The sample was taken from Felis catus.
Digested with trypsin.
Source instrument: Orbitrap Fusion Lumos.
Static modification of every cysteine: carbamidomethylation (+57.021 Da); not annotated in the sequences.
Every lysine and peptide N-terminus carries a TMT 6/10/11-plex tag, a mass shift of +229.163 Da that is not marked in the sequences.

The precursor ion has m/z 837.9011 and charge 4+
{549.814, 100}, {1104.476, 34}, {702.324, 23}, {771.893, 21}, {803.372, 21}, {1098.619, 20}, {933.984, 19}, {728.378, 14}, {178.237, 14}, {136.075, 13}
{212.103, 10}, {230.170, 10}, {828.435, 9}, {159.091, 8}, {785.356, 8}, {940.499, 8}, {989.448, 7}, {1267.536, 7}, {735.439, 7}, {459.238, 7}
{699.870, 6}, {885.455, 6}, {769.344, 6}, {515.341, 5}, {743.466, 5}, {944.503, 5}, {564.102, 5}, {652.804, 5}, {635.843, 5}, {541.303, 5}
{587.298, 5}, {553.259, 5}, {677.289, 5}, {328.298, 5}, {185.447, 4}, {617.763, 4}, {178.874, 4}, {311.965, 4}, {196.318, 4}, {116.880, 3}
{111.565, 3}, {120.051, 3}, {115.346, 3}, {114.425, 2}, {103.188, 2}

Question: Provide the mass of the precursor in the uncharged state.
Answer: The value is 3347.575 Da, the product of (m/z − 1.00728) and 4.

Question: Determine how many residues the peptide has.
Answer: Residues: 26.

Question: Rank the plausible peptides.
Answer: NDQDTWDYTNPNLSGQGDPGSNPNKR
Chance of being right: 0.99

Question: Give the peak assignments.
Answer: 549.814: y8(2+); 1104.476: b7; 702.324: b4; 771.893: y13(2+); 803.372: b5; 1098.619: y8; 933.984: y16(2+); 728.378: y12(2+); 136.075: immonium Y; 212.103: NP internal; 230.170: tag ion; 828.435: y14(2+); 159.091: immonium W; 785.356: b5-18; 989.448: b6; 1267.536: b8; 459.238: b2; 699.870: y11(2+); 885.455: y15(2+); 743.466: y4; 635.843: y10(2+); 541.303: y8-17(2+); 587.298: b3